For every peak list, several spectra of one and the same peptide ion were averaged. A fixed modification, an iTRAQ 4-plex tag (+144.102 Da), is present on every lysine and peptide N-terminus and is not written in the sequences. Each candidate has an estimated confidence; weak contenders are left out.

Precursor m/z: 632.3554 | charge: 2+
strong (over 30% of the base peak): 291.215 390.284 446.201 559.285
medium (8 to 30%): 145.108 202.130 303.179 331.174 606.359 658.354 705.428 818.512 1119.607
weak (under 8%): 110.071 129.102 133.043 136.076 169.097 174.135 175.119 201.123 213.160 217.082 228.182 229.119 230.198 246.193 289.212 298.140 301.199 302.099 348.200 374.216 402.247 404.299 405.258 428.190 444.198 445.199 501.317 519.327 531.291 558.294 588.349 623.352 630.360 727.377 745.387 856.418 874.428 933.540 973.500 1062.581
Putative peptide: GEDIVSEVK [high]
Modified residues: only the fixed ones | Chemical formula: C49[13C]6H94N12[15N]2O19 | Explained intensity: 84%
Explained peaks:
446.201	b3
291.215	y1
390.284	y2
559.285	b4
606.359	y4
145.108	intact tag
705.428	y5
658.354	b5
331.174	b2
818.512	y6
303.179	a2
202.130	b1
519.327	y3
174.135	a1
727.377	b6-H2O
501.317	y3-H2O
874.428	b7
623.352	prec-H2O++
856.418	b7-H2O
531.291	a4
933.540	y7
745.387	b6
588.349	y4-H2O
217.082	SE internal
201.123	DI-CO internal
428.190	b3-H2O
229.119	DI internal
630.360	a5
973.500	b8
1062.581	y8
213.160	IV internal

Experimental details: The sample is from Plasmodium falciparum. MS/MS fragmentation: HCD.